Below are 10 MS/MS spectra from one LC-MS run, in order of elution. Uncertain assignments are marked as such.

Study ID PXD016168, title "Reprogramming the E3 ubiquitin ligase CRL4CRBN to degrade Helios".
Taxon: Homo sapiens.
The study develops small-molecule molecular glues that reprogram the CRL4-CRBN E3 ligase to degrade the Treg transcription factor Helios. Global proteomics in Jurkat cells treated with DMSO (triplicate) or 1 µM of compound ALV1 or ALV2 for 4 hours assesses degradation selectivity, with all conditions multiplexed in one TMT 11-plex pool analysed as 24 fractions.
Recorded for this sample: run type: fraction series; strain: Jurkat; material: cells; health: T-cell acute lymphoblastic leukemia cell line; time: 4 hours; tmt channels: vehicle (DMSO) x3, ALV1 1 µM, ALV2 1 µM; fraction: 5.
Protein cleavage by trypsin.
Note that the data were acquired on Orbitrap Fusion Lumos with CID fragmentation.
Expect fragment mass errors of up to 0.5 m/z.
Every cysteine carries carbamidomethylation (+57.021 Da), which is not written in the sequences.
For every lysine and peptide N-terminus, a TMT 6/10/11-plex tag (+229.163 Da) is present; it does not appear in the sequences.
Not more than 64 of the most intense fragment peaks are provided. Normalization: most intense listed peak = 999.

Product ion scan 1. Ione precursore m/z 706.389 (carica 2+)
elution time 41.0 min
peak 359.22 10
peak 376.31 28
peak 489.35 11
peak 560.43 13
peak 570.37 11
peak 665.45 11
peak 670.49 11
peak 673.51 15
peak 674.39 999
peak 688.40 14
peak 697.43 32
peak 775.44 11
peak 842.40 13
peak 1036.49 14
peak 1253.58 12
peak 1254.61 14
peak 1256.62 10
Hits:
1. EMM[+15.9949]SQALK 45%
2. EM[+15.9949]MSQALK 40%
Precursor neutral mass: 1410.763 Da
Fragment annotation (first sequence):
m/z 697.43: precursor-H2O²⁺
m/z 376.31: y1
m/z 560.43: y3
m/z 489.35: y2

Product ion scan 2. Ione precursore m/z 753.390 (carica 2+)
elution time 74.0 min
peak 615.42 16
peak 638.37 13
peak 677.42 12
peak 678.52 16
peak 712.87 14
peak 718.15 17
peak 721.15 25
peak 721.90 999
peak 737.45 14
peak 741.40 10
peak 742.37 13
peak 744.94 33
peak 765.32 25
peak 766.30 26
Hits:
1. SGFEDM[+15.9949]FAK 60%
Precursor neutral mass: 1504.765 Da
Fragment annotation:
m/z 765.32: b5

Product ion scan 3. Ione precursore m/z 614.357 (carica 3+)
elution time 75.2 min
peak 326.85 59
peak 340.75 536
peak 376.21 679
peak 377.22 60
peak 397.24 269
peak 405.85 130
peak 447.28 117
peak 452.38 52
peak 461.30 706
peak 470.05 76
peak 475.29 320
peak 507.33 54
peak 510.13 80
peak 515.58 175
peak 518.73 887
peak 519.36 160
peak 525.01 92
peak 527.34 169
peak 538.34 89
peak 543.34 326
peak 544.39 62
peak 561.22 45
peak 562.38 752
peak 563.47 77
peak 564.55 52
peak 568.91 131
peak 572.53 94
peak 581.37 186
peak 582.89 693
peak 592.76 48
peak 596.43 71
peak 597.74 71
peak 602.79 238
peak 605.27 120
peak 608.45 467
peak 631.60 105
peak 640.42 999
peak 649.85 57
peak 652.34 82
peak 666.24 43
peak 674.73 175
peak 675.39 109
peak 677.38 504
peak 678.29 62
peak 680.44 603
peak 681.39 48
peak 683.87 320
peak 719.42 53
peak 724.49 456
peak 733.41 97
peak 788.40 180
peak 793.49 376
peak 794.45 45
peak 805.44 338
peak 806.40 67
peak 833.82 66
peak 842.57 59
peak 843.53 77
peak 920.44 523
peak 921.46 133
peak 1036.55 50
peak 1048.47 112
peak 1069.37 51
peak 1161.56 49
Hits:
1. LSLHLQDQDSVK 99%
Elemental formula: C75[13C]8H139N19[15N]2O25; Precursor neutral mass: 1840.049 Da
Fragment annotation:
m/z 640.42: b9²⁺
m/z 518.73: b7²⁺
m/z 562.38: y3
m/z 582.89: b8²⁺
m/z 376.21: y1
m/z 680.44: b4
m/z 340.75: b4²⁺
m/z 920.44: y6
m/z 677.38: y4
m/z 608.45: precursor-H2O³⁺
m/z 724.49: b11-H2O²⁺
m/z 793.49: b5
m/z 805.44: y5
m/z 543.34: b3
m/z 683.87: b10²⁺
m/z 475.29: y2
m/z 397.24: b5²⁺
m/z 581.37: y8²⁺
m/z 788.40: y5-NH3
m/z 1048.47: y7
m/z 631.60: b9-H2O²⁺
m/z 733.41: b11²⁺
m/z 572.53: y8-H2O²⁺
m/z 525.01: y7²⁺
m/z 563.47: y3 iso1
m/z 806.40: y5 iso1
m/z 678.29: y4 iso1
m/z 377.22: y1 iso1
m/z 649.85: y9²⁺
m/z 1036.55: b7
m/z 1161.56: y8
m/z 681.39: b4 iso1
m/z 794.45: b5 iso1

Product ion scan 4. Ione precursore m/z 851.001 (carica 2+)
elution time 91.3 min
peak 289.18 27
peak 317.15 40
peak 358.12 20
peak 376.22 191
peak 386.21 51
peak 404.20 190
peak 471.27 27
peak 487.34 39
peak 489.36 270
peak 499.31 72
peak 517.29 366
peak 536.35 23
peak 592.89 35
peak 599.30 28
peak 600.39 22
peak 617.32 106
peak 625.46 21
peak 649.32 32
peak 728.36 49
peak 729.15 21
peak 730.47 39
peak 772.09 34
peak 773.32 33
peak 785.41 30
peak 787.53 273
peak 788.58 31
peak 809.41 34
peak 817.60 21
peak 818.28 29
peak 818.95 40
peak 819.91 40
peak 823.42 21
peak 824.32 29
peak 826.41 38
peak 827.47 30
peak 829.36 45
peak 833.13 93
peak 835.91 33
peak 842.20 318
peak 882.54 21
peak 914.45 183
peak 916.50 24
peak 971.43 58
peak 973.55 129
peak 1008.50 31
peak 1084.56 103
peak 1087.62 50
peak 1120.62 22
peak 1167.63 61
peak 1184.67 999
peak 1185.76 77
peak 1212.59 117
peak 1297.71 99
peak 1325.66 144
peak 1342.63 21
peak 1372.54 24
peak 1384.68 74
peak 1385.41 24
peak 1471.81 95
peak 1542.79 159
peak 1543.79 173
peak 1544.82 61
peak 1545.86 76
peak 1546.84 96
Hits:
1. SSLPNGEGLQLK 99%
Elemental formula: C69[13C]8H131N17[15N]2O23; Precursor neutral mass: 1699.987 Da
Fragment annotation:
m/z 1184.67: y9
m/z 517.29: b3
m/z 842.20: precursor-H2O²⁺
m/z 787.53: y5
m/z 489.36: y2
m/z 376.22: y1 or a2
m/z 404.20: b2
m/z 914.45: b7
m/z 1325.66: b11
m/z 973.55: y7
m/z 1212.59: b10
m/z 617.32: y3
m/z 1084.56: b9
m/z 1297.71: y10
m/z 1185.76: y9 iso1
m/z 1384.68: y11
m/z 499.31: b3-H2O
m/z 1167.63: y9-NH3
m/z 971.43: b8
m/z 386.21: b2-H2O
m/z 1087.62: y8
m/z 728.36: b5
m/z 317.15: b1
m/z 487.34: y7²⁺
m/z 730.47: y4
m/z 592.89: y9²⁺
m/z 649.32: y10²⁺
m/z 788.58: y5 iso1
m/z 785.41: b6
m/z 599.30: y3-H2O
m/z 289.18: a1
m/z 471.27: y2-H2O
m/z 916.50: y6

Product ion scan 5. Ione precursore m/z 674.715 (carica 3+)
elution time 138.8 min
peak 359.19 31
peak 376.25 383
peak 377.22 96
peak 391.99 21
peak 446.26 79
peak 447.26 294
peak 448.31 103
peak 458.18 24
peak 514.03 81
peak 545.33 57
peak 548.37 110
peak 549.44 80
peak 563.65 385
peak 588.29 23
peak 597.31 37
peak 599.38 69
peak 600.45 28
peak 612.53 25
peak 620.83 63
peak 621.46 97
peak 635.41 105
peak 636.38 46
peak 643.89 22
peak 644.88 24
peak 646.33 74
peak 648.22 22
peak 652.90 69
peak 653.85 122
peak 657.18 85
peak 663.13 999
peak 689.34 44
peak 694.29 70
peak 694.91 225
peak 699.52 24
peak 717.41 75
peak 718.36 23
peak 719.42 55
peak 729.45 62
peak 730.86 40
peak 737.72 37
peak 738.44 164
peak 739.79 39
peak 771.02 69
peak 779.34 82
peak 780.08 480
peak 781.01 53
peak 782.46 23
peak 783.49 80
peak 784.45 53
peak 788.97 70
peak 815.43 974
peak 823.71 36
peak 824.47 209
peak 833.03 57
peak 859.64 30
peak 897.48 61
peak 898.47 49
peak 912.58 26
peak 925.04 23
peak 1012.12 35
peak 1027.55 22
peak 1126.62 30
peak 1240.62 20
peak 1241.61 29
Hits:
1. IQQAIENVDFSTAK 90%
Elemental formula: C84[13C]8H150N20[15N]2O28; Precursor neutral mass: 2021.123 Da
Fragment annotation:
m/z 563.65: b8²⁺
m/z 376.25: y1
m/z 447.26: y2
m/z 548.37: y3
m/z 635.41: y4
m/z 448.31: y2 iso1
m/z 377.22: y1 iso1
m/z 779.34: b12-H2O²⁺
m/z 514.03: b7²⁺
m/z 783.49: b5
m/z 599.38: b3
m/z 897.48: y6
m/z 784.45: b5 iso1
m/z 636.38: y4 iso1
m/z 600.45: b3 iso1
m/z 912.58: b6
m/z 782.46: y5
m/z 1240.62: b9

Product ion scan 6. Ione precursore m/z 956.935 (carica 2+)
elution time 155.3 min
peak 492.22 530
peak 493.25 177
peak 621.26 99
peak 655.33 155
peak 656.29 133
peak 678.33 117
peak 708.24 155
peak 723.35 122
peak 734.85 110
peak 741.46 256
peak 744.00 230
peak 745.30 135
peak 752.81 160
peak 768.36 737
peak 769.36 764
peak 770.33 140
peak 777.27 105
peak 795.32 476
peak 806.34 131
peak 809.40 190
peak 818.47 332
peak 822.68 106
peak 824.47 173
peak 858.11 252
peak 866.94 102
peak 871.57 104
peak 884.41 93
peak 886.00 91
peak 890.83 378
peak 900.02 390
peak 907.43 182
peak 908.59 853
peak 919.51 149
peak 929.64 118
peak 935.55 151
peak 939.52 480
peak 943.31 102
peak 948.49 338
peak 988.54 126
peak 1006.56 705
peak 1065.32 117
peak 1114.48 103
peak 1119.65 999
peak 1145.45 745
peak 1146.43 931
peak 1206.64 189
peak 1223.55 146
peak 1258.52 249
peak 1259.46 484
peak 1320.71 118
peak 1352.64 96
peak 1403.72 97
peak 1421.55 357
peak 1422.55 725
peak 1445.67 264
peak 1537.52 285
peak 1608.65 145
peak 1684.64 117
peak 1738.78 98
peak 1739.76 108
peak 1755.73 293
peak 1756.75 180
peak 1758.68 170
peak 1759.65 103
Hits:
1. FDYSQCDIWYMR 90%
Elemental formula: C84[13C]4H122N19[15N]O24S2; Precursor neutral mass: 1911.855 Da
Fragment annotation:
m/z 1145.45: b7
m/z 768.36: y5
m/z 492.22: b2
m/z 1421.55: y10
m/z 1258.52: y9 or b8
m/z 493.25: b2 iso1
m/z 655.33: b3 or y4
m/z 1739.76: b11 iso1
m/z 1738.78: b11

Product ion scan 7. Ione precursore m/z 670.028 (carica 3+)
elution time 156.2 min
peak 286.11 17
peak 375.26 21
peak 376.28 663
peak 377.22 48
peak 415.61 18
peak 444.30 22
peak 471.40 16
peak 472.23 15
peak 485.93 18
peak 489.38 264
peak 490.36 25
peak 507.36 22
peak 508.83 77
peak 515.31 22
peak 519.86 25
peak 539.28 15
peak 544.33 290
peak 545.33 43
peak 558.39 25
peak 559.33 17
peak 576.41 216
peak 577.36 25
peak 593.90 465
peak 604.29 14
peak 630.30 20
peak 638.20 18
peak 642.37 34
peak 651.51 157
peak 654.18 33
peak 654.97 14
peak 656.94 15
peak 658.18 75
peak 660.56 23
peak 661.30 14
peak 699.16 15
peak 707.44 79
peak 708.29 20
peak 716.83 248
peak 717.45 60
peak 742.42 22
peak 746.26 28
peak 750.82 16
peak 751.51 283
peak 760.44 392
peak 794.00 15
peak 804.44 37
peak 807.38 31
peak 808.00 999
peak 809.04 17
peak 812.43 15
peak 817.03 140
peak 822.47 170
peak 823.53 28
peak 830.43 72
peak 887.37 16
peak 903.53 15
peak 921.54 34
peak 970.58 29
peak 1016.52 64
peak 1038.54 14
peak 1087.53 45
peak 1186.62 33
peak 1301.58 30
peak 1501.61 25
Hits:
1. DAVDSLGEAVDMSIK 99%
Elemental formula: C80[13C]8H148N18[15N]2O30S; Precursor neutral mass: 2007.062 Da
Fragment annotation:
m/z 808.00: b14-H2O²⁺
m/z 376.28: y1
m/z 593.90: b10²⁺
m/z 760.44: b13²⁺
m/z 544.33: b9²⁺
m/z 751.51: b13-H2O²⁺
m/z 489.38: y2
m/z 716.83: b12²⁺
m/z 576.41: y3
m/z 822.47: y5
m/z 651.51: b11²⁺
m/z 817.03: b14²⁺
m/z 707.44: y4
m/z 508.83: b8²⁺
m/z 830.43: b6
m/z 1016.52: b8
m/z 717.45: b5
m/z 377.22: y1 iso1
m/z 1087.53: b9
m/z 804.44: y5-H2O
m/z 642.37: b11-H2O²⁺
m/z 921.54: y6
m/z 1186.62: b10
m/z 1301.58: b11
m/z 490.36: y2 iso1
m/z 577.36: y3 iso1
m/z 558.39: y3-H2O
m/z 515.31: b3
m/z 444.30: b7²⁺
m/z 630.30: b4
m/z 708.29: y4 iso1

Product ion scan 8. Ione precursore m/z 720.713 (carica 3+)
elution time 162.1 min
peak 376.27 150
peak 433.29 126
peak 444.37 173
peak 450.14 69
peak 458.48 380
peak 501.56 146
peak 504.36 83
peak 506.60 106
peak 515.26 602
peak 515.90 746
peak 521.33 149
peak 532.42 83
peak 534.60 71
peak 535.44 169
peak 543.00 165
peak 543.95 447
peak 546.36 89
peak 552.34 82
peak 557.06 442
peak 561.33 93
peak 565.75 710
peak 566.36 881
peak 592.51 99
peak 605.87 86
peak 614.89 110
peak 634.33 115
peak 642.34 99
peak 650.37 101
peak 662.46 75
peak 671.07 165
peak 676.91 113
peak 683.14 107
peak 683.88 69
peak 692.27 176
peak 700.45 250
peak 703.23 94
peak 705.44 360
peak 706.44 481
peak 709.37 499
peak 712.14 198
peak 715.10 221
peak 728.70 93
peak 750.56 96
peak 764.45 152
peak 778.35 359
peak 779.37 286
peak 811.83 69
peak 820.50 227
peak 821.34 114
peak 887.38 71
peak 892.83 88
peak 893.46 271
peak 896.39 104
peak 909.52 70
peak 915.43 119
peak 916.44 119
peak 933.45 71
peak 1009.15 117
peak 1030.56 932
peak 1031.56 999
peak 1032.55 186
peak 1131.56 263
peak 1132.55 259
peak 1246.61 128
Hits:
1. LCFQHNTPLDAIAQFR 99%
Elemental formula: C94[13C]4H151N26[15N]O26S; Precursor neutral mass: 2159.117 Da
Fragment annotation:
m/z 1030.56: y9
m/z 566.36: y10²⁺
m/z 515.90: y9²⁺
m/z 565.75: b7²⁺
m/z 515.26: b6²⁺
m/z 458.48: b5²⁺
m/z 705.44: y6
m/z 778.35: b4
m/z 1131.56: y10
m/z 820.50: y7 or b12²⁺
m/z 671.07: b9²⁺
m/z 521.33: y4
m/z 915.43: b5
m/z 634.33: y5
m/z 650.37: b3
m/z 728.70: b10²⁺
m/z 933.45: y8
m/z 887.38: a5
m/z 909.52: y15²⁺
m/z 450.14: y3

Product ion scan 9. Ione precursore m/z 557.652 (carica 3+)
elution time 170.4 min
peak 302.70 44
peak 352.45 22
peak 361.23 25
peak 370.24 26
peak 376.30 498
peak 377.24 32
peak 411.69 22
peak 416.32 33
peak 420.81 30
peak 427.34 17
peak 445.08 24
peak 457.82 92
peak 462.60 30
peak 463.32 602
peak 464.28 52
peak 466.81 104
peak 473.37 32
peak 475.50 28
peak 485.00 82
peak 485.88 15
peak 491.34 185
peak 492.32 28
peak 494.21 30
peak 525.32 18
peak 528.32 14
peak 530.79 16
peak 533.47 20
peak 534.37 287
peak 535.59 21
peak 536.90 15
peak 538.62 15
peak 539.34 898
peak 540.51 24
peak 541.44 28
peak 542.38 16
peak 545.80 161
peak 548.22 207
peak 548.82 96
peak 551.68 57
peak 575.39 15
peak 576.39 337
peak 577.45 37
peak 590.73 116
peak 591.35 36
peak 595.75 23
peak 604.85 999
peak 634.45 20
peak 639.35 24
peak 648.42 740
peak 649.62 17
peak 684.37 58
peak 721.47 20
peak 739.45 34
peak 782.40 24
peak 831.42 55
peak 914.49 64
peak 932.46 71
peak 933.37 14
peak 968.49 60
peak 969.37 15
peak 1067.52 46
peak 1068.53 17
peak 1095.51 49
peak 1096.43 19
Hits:
1. EDPIFTYLSK 99%
Elemental formula: C73[13C]8H125N13[15N]2O22; Precursor neutral mass: 1669.934 Da
Fragment annotation:
m/z 604.85: b8²⁺
m/z 539.34: b7-H2O²⁺
m/z 648.42: b9²⁺
m/z 463.32: y2
m/z 376.30: y1
m/z 576.39: y3
m/z 548.22: b7²⁺
m/z 590.73: y8-H2O²⁺ or y8-NH3²⁺
m/z 466.81: b6²⁺
m/z 457.82: b6-H2O²⁺
m/z 932.46: b6
m/z 914.49: b6-H2O
m/z 684.37: b4
m/z 831.42: b5
m/z 464.28: y2 iso1
m/z 1095.51: b7
m/z 577.45: y3 iso1
m/z 739.45: y4
m/z 416.32: b5²⁺
m/z 377.24: y1 iso1
m/z 494.21: y6²⁺
m/z 420.81: y5²⁺
m/z 370.24: y4²⁺
m/z 639.35: b9-H2O²⁺
m/z 721.47: y4-H2O
m/z 1096.43: b7 iso1
m/z 933.37: b6 iso1

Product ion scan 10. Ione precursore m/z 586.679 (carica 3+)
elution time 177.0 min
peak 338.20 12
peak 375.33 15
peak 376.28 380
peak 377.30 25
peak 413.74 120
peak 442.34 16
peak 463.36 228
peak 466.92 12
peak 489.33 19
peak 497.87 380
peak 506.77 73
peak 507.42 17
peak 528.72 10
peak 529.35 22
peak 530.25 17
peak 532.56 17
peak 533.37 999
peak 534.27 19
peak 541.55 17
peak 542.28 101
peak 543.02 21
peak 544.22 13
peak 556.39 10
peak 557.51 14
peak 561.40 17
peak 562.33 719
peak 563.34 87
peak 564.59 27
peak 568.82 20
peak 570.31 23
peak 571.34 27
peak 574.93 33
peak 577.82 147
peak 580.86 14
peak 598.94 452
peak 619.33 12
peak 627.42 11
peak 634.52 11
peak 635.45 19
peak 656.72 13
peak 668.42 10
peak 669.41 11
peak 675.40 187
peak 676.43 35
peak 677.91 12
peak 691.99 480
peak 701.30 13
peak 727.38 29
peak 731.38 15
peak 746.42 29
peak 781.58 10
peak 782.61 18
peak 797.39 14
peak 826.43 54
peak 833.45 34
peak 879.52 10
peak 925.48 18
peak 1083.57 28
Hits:
1. DAPDVVVSAIWK 99%
Elemental formula: C76[13C]8H134N16[15N]2O22; Precursor neutral mass: 1757.015 Da
Fragment annotation:
m/z 533.37: b9-H2O²⁺
m/z 562.33: y2
m/z 691.99: b11²⁺
m/z 598.94: b10²⁺
m/z 376.28: y1
m/z 497.87: b8-H2O²⁺
m/z 463.36: b7²⁺
m/z 675.40: y3
m/z 413.74: b6²⁺
m/z 542.28: b9²⁺
m/z 563.34: y2 iso1
m/z 506.77: b8²⁺
m/z 826.43: b6
m/z 676.43: y3 iso1
m/z 833.45: y5
m/z 746.42: y4
m/z 727.38: b5
m/z 1083.57: b9
m/z 377.30: y1 iso1